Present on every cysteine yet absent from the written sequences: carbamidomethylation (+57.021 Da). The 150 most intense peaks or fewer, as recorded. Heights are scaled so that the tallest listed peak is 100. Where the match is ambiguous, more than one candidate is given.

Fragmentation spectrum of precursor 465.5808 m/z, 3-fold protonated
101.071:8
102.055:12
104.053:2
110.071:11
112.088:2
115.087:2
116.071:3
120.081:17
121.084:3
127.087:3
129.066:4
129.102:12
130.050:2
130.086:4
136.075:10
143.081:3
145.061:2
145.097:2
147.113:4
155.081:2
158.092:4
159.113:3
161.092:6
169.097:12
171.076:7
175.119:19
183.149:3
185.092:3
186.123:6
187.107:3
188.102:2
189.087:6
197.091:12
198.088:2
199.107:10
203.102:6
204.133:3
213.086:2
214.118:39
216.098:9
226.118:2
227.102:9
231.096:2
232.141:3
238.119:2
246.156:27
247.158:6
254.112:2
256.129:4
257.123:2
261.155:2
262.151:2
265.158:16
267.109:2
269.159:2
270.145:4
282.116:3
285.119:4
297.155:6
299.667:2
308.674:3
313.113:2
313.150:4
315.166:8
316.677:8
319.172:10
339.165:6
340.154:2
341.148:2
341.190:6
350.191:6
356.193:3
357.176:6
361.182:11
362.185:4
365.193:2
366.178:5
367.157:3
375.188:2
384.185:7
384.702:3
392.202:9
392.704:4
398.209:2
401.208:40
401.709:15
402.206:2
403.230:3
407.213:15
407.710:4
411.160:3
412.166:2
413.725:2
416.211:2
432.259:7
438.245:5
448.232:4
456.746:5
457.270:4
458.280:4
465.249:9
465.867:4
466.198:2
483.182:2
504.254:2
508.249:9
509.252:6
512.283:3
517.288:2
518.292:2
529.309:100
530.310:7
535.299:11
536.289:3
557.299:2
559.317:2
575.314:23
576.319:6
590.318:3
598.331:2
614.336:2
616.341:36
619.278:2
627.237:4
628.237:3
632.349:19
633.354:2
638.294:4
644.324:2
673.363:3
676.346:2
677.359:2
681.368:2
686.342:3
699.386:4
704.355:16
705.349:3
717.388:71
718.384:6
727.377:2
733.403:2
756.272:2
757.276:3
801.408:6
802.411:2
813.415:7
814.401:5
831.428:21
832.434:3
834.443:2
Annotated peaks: y1 +K 147.11, y2 +G 204.13, y3 +H 341.19, y4 +P 438.25, y5 +P 535.30, y6 +P 632.35, y6(2+) 316.68, y7 +T 733.40, y8 +T 834.44, b2 +TS 189.09, b4 +VS 375.19, y1-18 129.10, y1-17 130.09, y2-18 186.12, y2-17 187.11, b2-18 171.08, b3-18 270.15, b4-18 357.18, b7-18 644.32, a2 161.09, immonium H 110.07, y6 iso1 633.35
Assignment: TSVSSVTTPPPHGK
Reliability: probable, 90%
Modified residues: none; Elemental formula: C60H99N17O21; Theoretical neutral mass: 1393.7201 Da; Share of listed intensity explained: 12%; Bond coverage: 10 of 13; Observed mass: 1393.721 Da
Likely also present: VNTSPISGR (2+), giving y1 175.12, b2 214.12, y2 232.14, b3 315.17, y3 319.17, y5 529.31, y6 616.34, y7 717.39, y8 831.43

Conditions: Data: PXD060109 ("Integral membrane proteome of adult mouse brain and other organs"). The sample derives from Mus musculus. Digest: trypsin.